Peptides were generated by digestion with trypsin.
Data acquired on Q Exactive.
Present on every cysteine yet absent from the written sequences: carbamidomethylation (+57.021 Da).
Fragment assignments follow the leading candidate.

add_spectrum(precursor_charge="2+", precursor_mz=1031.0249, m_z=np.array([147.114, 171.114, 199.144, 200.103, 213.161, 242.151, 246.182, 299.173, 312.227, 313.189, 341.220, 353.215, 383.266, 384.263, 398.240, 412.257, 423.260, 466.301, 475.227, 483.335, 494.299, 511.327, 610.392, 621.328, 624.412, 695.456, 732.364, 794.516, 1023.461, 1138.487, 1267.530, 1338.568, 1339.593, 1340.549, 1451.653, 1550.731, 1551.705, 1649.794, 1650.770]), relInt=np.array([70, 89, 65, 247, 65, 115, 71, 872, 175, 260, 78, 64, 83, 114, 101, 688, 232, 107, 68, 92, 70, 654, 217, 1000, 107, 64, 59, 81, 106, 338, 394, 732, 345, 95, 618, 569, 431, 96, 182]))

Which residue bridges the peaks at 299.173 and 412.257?
The match is leucine or isoleucine (L/I): gap 113.084, residue mass 113.084.

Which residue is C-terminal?
K = lysine.

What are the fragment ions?
147.114: y1+
246.182: y2+
621.328: y5+
1023.461: y8+
1138.487: y9+
1267.530: y10+
1338.568: y11+
1451.653: y12+
1550.731: y13+
1649.794: y14+
171.114: b2+
299.173: b3+
412.257: b4+
511.327: b5+
610.392: b6+
794.516: b8+
732.364: y6-NH3+
494.299: b5-NH3+
384.263: a4+
199.144: internal VV
200.103: internal AQ
213.161: internal LV
242.151: internal QL
312.227: internal LVV
313.189: internal AQL
341.220: internal QLV
383.266: internal VVLA

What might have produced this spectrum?
VAQLVVLAEDCNQPDYVK
Chance of being right: 0.99